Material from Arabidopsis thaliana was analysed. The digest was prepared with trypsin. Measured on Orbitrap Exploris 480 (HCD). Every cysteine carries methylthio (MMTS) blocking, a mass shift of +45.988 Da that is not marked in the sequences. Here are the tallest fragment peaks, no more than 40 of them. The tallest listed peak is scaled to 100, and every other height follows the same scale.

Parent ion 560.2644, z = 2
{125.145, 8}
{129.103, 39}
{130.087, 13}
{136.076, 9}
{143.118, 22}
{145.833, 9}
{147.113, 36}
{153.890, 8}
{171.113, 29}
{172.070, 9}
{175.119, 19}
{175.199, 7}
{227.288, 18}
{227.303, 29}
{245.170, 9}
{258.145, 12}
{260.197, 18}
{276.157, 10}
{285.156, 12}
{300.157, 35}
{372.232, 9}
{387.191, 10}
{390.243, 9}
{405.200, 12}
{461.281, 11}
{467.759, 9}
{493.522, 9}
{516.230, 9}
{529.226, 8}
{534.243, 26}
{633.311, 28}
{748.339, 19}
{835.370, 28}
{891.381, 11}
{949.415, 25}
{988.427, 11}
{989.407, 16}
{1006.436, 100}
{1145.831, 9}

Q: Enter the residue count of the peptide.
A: 10 amino acid residues.

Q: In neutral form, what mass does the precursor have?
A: The value is 1118.514 Da, the product of (m/z − 1.00728) and 2.

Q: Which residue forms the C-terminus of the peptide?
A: K, lysine.

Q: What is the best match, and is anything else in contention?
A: {"IGNSDVEEEK": "99%"}

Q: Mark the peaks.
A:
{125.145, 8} ?
{129.103, 39} y1-H2O
{130.087, 13} y1-NH3
{136.076, 9} ?
{143.118, 22} a2
{145.833, 9} ?
{147.113, 36} y1
{153.890, 8} ?
{171.113, 29} b2
{172.070, 9} int GN
{175.119, 19} ?
{175.199, 7} ?
{227.288, 18} ?
{227.303, 29} ?
{245.170, 9} ?
{258.145, 12} y2-H2O
{260.197, 18} ?
{276.157, 10} y2
{285.156, 12} b3
{300.157, 35} ?
{372.232, 9} ?
{387.191, 10} y3-H2O
{390.243, 9} ?
{405.200, 12} y3
{461.281, 11} ?
{467.759, 9} ?
{493.522, 9} ?
{516.230, 9} y4-H2O
{529.226, 8} ?
{534.243, 26} y4
{633.311, 28} y5
{748.339, 19} y6
{835.370, 28} y7
{891.381, 11} ?
{949.415, 25} y8
{988.427, 11} y9-H2O
{989.407, 16} y9-NH3
{1006.436, 100} y9
{1145.831, 9} ?

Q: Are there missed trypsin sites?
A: No missed sites.

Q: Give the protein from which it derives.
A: BSD domain-containing protein (At1g69030, A0A654EMF3), residues 301 to 310 (other genes whose proteins hold it: 2).

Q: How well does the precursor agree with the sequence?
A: That is an error of +4.6 ppm, since the calculated m/z is 560.2619.

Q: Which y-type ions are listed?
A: y1, y2, y3, y4, y5, y6, y7, y8 and y9.